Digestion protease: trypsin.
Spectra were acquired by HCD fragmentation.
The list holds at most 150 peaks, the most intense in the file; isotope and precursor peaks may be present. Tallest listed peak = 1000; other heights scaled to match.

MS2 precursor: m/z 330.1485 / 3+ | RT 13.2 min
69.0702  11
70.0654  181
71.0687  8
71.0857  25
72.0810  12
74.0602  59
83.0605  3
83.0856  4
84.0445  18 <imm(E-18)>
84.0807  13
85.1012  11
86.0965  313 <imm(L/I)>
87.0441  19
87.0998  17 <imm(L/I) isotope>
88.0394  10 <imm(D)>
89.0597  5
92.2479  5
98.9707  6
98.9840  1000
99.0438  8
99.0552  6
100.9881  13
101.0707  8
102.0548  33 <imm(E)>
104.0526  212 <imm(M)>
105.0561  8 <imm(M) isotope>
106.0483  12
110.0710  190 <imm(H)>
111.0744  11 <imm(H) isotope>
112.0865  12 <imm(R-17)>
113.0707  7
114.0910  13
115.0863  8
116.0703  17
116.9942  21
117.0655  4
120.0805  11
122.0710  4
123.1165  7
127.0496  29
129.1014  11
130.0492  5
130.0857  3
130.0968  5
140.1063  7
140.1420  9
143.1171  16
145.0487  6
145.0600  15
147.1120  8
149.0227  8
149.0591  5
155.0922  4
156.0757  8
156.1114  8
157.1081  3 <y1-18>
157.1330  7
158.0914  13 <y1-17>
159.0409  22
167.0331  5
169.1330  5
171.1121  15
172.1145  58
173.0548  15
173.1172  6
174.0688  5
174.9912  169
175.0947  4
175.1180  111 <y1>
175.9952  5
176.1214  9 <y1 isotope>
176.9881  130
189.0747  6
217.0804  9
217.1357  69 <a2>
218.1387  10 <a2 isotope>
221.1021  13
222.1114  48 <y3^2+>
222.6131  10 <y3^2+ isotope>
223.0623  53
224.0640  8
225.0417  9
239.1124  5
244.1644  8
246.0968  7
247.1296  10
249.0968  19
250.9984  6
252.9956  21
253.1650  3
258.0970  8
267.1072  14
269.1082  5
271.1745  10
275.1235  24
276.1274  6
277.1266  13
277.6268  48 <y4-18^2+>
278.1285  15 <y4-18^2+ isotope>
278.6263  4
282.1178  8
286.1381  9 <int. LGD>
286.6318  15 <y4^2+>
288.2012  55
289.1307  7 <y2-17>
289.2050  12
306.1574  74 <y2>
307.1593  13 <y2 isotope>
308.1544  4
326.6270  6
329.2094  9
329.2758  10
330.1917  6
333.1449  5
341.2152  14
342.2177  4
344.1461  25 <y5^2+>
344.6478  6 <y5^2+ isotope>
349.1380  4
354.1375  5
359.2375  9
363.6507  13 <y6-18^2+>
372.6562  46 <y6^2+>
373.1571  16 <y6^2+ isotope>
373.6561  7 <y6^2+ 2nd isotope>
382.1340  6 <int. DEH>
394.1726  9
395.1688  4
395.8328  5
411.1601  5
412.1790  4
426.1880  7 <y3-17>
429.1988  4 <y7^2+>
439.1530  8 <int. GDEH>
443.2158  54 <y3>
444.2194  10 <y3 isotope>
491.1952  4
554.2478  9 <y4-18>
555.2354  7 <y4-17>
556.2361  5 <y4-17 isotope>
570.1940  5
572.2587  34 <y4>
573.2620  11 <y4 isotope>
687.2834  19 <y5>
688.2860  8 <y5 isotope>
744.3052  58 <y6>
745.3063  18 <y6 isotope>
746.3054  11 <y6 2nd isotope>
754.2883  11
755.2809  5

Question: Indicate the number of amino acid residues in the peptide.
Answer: A total of 8 residues.

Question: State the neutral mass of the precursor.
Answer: 987.424 Da, found by subtracting 1.00728 from the m/z and multiplying the difference by 3.

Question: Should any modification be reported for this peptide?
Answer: Negative.

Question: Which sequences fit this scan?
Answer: MLGDEHMR, confident, 99%

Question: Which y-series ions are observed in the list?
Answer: y1, y2, y3, y4, y5, y6 and y7.

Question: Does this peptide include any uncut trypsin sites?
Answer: Missed sites: 0.